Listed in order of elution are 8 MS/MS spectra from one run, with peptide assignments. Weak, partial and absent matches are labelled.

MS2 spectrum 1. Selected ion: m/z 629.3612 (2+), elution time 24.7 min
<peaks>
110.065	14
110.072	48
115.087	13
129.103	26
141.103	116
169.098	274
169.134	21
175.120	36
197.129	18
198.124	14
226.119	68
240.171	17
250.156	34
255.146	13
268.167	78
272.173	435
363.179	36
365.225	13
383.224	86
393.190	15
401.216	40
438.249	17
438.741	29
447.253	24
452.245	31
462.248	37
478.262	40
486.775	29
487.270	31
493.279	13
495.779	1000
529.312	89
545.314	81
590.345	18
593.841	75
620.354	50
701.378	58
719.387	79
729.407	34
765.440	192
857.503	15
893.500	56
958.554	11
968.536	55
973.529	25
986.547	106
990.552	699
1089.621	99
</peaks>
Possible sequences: unknown

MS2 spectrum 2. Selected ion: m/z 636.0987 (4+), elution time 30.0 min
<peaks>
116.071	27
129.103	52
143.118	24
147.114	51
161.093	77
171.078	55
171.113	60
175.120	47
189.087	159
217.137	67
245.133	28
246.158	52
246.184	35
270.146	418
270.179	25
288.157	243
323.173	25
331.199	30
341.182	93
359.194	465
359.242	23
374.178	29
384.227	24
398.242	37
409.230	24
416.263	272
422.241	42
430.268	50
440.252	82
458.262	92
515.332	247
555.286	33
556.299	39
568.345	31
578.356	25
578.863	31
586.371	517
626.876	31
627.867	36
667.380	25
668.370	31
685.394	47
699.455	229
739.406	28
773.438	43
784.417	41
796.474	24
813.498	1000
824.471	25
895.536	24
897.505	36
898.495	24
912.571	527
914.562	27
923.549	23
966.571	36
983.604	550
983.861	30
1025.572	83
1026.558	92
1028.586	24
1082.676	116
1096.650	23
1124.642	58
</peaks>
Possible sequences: no peptide assigned
A peptide near this m/z would explain some peaks: STVAVNLAVGLAR (2+), giving y1 175.120, b2 189.087, y2 246.158, b3 288.157, b4 359.194, y3 359.242, y4 416.263, b5 458.262, y5 515.332, y6 586.371, y7 699.455, y8 813.498, y10 983.604

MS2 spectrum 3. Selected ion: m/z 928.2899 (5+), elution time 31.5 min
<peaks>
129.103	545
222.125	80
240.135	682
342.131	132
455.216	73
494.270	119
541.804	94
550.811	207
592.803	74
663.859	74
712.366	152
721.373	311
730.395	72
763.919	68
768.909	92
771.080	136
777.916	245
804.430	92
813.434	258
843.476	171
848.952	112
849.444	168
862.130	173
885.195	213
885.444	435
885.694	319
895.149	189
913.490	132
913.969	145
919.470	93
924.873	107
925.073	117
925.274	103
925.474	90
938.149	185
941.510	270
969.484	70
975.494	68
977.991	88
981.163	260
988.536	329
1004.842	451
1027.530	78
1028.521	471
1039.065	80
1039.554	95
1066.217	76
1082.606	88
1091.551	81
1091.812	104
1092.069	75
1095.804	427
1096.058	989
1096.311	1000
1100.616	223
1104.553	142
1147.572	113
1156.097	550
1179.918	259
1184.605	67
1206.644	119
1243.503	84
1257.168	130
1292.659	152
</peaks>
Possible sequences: unassigned

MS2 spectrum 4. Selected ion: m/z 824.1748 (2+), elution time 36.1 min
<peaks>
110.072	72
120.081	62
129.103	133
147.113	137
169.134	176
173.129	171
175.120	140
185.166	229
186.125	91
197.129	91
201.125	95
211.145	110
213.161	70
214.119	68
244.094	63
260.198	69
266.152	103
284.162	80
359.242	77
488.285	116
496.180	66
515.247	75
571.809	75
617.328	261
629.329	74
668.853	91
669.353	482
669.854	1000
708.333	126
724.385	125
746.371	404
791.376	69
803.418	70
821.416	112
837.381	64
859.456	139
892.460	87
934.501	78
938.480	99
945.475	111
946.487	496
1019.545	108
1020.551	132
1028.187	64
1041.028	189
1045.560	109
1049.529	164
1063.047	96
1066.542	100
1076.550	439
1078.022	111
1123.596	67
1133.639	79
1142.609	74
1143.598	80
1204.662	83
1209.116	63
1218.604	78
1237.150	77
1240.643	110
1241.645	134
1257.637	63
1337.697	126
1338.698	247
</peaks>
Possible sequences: unknown
A peptide near this m/z would explain some peaks: LVDDGAHILDIGAESSRPYAAPVSLEEELAR (4+), giving y1 175.120, b2 213.161, y3 359.242, y4 488.285, y5 617.328, b7 708.333, y6 746.371, b8 821.416, y7 859.456, b9 934.501, y8 946.487, y9 1045.560, b10 1049.529, y10 1142.609

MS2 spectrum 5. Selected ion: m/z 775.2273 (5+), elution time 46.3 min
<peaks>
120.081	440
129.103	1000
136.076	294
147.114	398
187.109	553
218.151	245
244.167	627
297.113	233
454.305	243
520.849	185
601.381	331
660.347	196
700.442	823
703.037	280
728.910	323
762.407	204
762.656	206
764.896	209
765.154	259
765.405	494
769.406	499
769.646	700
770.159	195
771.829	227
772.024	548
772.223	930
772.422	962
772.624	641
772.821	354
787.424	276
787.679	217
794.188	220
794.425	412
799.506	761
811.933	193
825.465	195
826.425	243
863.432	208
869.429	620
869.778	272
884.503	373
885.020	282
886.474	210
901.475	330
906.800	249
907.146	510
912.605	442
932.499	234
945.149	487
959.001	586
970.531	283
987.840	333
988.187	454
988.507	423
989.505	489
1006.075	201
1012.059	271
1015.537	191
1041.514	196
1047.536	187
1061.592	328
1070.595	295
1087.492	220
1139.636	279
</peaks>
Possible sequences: none found

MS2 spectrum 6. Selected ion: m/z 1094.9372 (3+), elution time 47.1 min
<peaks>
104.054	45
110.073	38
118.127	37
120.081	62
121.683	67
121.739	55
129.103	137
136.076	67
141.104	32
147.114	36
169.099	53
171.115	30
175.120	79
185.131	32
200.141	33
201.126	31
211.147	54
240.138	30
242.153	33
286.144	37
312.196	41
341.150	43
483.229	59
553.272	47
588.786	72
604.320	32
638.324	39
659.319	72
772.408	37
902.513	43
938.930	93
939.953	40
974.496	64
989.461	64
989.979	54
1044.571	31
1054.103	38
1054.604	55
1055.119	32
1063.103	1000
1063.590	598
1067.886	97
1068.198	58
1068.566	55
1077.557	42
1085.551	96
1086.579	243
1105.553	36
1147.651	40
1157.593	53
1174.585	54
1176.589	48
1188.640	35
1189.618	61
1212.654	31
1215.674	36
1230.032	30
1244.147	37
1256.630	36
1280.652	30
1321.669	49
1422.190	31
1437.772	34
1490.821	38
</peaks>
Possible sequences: no confident match

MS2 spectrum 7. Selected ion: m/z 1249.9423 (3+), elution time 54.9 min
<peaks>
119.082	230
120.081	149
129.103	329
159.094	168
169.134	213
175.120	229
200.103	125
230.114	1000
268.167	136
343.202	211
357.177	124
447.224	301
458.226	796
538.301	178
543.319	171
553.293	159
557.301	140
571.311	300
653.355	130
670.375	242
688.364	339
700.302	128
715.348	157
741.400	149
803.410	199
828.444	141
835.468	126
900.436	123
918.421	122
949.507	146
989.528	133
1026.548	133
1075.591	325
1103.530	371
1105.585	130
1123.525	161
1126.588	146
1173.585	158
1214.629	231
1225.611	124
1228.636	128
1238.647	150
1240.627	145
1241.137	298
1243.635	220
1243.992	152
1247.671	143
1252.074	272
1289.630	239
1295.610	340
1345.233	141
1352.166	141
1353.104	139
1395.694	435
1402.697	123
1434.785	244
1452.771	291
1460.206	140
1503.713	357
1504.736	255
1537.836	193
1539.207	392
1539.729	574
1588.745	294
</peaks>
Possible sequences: no peptide assigned
A peptide near this m/z would explain some peaks: TQIDIVASESLSGTVYFEMGDTIWGKDDGALGADGK (3+), giving b2 230.114, b4 458.226, b5 571.311, b6 670.375, y8 688.364, b8 828.444, y10 918.421, y12 1103.530, b14 1402.697

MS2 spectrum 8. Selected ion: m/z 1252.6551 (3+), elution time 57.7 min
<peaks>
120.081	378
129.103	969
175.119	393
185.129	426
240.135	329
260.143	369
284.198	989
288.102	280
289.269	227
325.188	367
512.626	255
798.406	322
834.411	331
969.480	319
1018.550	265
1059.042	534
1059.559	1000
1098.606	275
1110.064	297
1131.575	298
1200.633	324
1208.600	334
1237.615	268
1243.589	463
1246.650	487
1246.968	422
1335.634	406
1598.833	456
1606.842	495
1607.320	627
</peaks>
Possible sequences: no peptide assigned

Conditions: The study's record names Nitratidesulfovibrio vulgaris str. Hildenborough and Methanococcus maripaludis S2. Recorded for this sample: material: whole cells; medium: CCMA medium, anaerobic, 37 °C; time: stationary phase. Peptides were generated by digestion with trypsin. Fragmentation was carried out by HCD, with Orbitrap Exploris 480 as the instrument.